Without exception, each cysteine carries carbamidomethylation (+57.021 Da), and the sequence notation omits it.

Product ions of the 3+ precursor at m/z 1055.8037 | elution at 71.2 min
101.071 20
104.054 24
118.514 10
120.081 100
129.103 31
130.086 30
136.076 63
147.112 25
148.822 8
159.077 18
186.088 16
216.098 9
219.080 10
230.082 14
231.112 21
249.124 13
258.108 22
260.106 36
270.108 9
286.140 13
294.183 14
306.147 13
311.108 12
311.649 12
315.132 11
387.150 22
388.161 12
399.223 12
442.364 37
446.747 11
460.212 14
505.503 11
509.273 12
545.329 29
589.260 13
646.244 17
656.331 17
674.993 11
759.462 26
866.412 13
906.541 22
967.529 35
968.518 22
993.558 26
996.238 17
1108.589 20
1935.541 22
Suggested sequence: MQQEEISQYM(ox)ASGQEDDADSFTLGDLLK (prob. 90%)
Modifications: oxidation on M10
Formula: C132H205N33O53S2
Calculated monoisotopic mass: 3164.3802 Da
Cleavages seen: 9 of 27
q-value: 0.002
Observed mass: 3164.389 Da
Peak assignments: 101.071 is Imm-Q, 104.054 is Imm-M, 120.081 is Imm-F, 129.103 is y1-H2O, 130.086 is y1-NH3, 136.076 is Imm-Y, 147.112 is y1, 159.077 is int(AS), 186.088 is int(GQ), 216.098 is int(SQ), 219.080 is int(M(ox)A), 231.112 is int(FT-H2O), 249.124 is int(FT), 258.108 is int(QE), 260.106 is b2, 286.140 is int(LGD), 311.108 is int(YM(ox)), 315.132 is int(GQE), 387.150 is int(QEE), 388.161 is b3, 399.223 is int(LGDL), 545.329 is y5, 646.244 is b5, 759.462 is y7, 906.541 is y8, 993.558 is y9, 1108.589 is y10

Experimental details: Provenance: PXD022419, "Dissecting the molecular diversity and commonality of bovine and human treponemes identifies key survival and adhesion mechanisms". Recorded for this sample: material: cell pellet. Digestion enzyme: trypsin. Data were collected on Q Exactive.